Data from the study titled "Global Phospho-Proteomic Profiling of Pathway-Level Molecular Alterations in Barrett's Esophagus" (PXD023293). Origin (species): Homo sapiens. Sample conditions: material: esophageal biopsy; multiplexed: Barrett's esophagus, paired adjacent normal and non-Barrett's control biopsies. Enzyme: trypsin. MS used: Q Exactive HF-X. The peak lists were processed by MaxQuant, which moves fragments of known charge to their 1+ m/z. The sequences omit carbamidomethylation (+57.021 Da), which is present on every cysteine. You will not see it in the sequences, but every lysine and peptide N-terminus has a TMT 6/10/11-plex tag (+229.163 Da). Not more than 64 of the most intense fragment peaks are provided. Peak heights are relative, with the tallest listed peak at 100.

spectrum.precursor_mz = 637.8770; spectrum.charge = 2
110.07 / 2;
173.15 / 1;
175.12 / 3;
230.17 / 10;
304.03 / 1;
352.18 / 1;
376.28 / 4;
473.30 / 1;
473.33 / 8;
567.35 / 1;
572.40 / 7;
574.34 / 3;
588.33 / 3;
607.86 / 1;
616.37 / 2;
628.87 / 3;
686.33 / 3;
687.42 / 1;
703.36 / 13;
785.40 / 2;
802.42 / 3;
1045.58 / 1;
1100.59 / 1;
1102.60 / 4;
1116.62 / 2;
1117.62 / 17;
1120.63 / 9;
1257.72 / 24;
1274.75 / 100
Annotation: 230.17 -> whole tag, 352.18 -> b4++, 376.28 -> y1+, 473.30 -> b2+, 473.33 -> y2+, 572.40 -> y3+, 588.33 -> b3+, 628.87 -> precursor-H2O++, 686.33 -> b4-NH3+, 687.42 -> y4+, 703.36 -> b4+, 785.40 -> b5-NH3+, 802.42 -> b5+, 1274.75 -> precursor+
Candidate: SRDDVPK, probability 0.99
Modifications: only the fixed ones; Formula: C49[13C]8H97N13[15N]2O17; Calculated monoisotopic mass: 1273.7396 Da; Mass error: -0.1 ppm; Explained intensity: 69%; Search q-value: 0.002; From protein: All-trans-retinol dehydrogenase [NAD(+)] ADH7 (ADH7, P40394); Location: 336-342; Organism: Homo sapiens; Measured neutral mass: 1273.739 Da; Order not fixed by the main ion series: S1-R2